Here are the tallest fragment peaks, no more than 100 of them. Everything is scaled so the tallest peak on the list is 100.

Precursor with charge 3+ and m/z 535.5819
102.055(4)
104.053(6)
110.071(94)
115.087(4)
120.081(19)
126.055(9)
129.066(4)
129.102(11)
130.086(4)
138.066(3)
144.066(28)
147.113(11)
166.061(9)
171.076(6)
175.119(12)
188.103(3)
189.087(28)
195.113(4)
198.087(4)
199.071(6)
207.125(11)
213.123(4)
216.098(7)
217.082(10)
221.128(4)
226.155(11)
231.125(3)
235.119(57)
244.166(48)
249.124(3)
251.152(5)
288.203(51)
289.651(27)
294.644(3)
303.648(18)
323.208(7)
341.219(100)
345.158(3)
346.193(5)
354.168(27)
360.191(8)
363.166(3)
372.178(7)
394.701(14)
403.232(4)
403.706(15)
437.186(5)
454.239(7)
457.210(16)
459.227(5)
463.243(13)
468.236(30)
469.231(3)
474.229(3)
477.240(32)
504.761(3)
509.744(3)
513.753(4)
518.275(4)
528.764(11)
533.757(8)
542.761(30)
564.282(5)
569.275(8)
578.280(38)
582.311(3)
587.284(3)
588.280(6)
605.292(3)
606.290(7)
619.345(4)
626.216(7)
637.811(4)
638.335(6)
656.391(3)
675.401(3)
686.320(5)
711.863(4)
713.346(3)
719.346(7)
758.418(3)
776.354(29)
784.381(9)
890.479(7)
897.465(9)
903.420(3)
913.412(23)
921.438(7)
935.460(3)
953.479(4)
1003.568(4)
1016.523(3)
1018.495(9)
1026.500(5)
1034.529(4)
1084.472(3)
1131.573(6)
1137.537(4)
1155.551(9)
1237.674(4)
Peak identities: 110.071 imm. H; 120.081 imm. F; 175.119 y1; 189.087 a2; 199.071 b2-18; 217.082 b2; 288.203 y2; 345.158 internal NTF-18; 363.166 internal NTF; 403.232 y3; 457.210 y8^2+; 513.753 y9^2+; 578.280 y10-18^2+; 587.284 y10^2+; 605.292 y5; 637.811 y11^2+; 686.320 y12-17^2+; 776.354 y7; 913.412 y8; 1026.500 y9; 1155.551 y10-18
Best hit: DTNTFIHGNSDDIR
ID confidence: very strong, 99%
Modifications: none
Chemical formula: C66H101N21O26
Explained intensity: 32%
Bonds covered: 10 of 13
Neutral mass: 1603.724 Da
Stretches of unproven order: D1-T2, G8-N9, S10-D11

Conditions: Protease: trypsin. The instrument used was Orbitrap Exploris 480.